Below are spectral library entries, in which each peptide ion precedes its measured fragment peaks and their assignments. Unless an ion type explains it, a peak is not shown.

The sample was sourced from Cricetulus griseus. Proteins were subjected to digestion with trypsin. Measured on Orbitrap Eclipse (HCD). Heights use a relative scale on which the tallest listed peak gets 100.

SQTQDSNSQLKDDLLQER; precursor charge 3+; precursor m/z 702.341
175.119=9 = y1
199.071=10 = b2-17
216.097=50 = b2
230.115=7 = int. QT
258.108=8 = int. QE
304.161=7 = y2
359.157=7 = int. KDD
432.220=9 = y3
508.772=6 = y8^2
545.305=5 = y4
658.383=9 = y5
672.850=9 = y11^2
696.341=18 = p-18^3
696.664=13 = p-17^3
773.401=37 = y6
822.400=8 = y14-17^2
830.910=37 = y14^2
886.428=21 = y15-17^2
888.437=23 = y7
894.935=31 = y15^2
936.448=7 = y16-18^2
936.956=11 = y16-17^2
945.461=100 = y16^2
1000.978=7 = y17-17^2
1016.525=16 = y8
1129.624=10 = y9
Confidence in the match: 0.99

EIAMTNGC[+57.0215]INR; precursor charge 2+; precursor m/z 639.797
175.089=14 = int. AM-28
175.118=30 = y1
203.084=6 = int. AM
215.138=87 = a2
225.123=9 = b2-18
233.094=4 = int. MT
243.133=37 = b2
289.161=12 = y2
296.160=30 = b3-18
304.131=4 = int. AMT
314.170=24 = b3
402.242=5 = y3
474.211=6 = y8-18^2
474.704=4 = y8-17^2
483.218=4 = y8^2
509.732=10 = y9-18^2
510.225=6 = y9-17^2
562.274=8 = y4
619.294=34 = y5
716.310=6 = y6-17
733.337=51 = y6
817.360=15 = y7-17
834.385=100 = y7
965.426=55 = y8
1018.461=7 = y9-18
1036.462=98 = y9
Confidence in the match: 0.99